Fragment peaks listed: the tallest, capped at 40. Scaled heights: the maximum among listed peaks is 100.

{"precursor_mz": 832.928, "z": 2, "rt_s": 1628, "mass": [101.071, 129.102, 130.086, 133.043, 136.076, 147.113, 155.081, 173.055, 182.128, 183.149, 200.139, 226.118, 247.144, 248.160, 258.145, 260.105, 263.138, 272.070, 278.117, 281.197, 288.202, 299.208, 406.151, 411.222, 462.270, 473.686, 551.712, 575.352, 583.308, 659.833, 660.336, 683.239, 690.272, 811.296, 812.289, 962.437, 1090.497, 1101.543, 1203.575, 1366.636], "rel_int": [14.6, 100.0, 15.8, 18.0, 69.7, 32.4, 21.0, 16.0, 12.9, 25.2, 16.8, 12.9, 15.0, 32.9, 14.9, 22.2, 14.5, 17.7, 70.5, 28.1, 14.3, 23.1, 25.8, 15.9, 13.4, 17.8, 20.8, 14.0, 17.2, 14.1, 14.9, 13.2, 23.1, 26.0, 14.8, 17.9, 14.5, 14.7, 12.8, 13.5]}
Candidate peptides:
#1 KAVYLQYTDATYTK - almost certain
Modified residues: none
Share of listed intensity explained: 51%
Bond coverage: 9 of 13
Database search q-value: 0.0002
Residues the ladder does not order: K1-A2, Y7-D9, A10-T11
Fragment matches: 101.07 immonium Q; 129.10 y1-H2O; 130.09 y1-NH3; 136.08 immonium Y; 147.11 y1; 182.13 b2-H2O; 200.14 b2; 248.16 y2; 281.20 b3-H2O; 299.21 b3; 411.22 y3; 462.27 b4; 575.35 b5; 583.31 y5; 962.44 y8; 1090.50 y9; 1203.58 y10; 1366.64 y11

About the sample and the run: The sample was sourced from Salmo salar. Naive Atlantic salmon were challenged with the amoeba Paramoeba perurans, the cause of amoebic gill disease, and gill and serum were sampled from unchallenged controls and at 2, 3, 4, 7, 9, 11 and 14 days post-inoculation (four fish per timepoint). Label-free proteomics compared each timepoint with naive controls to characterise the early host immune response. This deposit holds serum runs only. The sample: material: blood serum. Proteins were subjected to digestion with trypsin. Acquired on Q Exactive with HCD.